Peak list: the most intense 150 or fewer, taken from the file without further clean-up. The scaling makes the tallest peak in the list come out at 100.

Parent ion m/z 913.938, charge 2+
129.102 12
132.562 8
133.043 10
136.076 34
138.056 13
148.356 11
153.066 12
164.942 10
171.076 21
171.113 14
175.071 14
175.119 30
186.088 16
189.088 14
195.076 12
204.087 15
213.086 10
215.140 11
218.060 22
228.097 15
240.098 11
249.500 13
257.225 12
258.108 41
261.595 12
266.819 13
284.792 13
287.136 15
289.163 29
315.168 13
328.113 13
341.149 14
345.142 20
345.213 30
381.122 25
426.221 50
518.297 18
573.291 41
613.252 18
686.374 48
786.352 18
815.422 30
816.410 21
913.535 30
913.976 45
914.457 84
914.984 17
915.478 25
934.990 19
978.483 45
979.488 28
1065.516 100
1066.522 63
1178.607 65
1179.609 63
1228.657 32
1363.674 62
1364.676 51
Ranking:
1. SSTSTGQLSYELFHNR, 0.99
Modifications: none; Theoretical neutral mass: 1825.8595 Da; Share of listed intensity explained: 57%; Backbone bonds with an ion: 11 of 15; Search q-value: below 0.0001; Residues whose order the peaks leave open: T3-T5, G6-Q7
Peak labels: 175.12 y1, 289.16 y2, 426.22 y3, 573.29 y4, 686.37 y5, 815.42 y6, 978.48 y7, 1065.52 y8, 1178.61 y9, 1363.67 y11, 175.07 b2, 258.11 b3-H2O, 345.14 b4-H2O, 171.08 int. ST-H2O, 186.09 int. GQ, 189.09 int. ST, 287.14 int. TGQ, 136.08 Imm-Y, 979.49 y7 M+1, 1066.52 y8 M+1, 1179.61 y9 M+1, 1364.68 y11 M+1

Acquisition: Cleaved with trypsin. MS2 fragmentation method: HCD.